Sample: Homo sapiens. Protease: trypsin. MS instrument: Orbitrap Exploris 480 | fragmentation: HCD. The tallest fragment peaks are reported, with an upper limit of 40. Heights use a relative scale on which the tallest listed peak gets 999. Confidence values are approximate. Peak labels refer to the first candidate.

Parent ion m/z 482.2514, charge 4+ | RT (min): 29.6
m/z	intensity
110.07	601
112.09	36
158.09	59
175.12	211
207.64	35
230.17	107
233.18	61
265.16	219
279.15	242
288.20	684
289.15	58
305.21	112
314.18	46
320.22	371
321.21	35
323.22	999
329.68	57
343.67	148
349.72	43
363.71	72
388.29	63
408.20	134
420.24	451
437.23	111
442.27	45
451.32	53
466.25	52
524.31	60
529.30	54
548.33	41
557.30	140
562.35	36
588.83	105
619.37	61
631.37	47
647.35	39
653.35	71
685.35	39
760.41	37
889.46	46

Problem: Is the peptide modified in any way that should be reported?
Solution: Yes. Reportable: a TMTpro tag on the N-terminus, deamidation on N1, oxidation on M6 and a TMTpro tag on K7.

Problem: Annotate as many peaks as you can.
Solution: 110.07 = imm H; 112.09 = imm R-NH3; 158.09 = y1-NH3; 175.12 = y1; 279.15 = b2^2; 288.20 = y2; 305.21 = cleaved tag; 343.67 = b3^2; 408.20 = b4^2; 420.24 = b1; 466.25 = precursor-CH4SO^4; 529.30 = a2; 548.33 = K[TMTpro]D internal; 557.30 = b2; 653.35 = y8-CH4SO^2; 685.35 = y8^2

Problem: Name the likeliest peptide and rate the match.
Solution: [TMTpro]-N[Deamidated]HEEEM[Oxidation]K[TMTpro]DLR (0.99)

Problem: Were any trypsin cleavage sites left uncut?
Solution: 1; cleavage was missed after K7.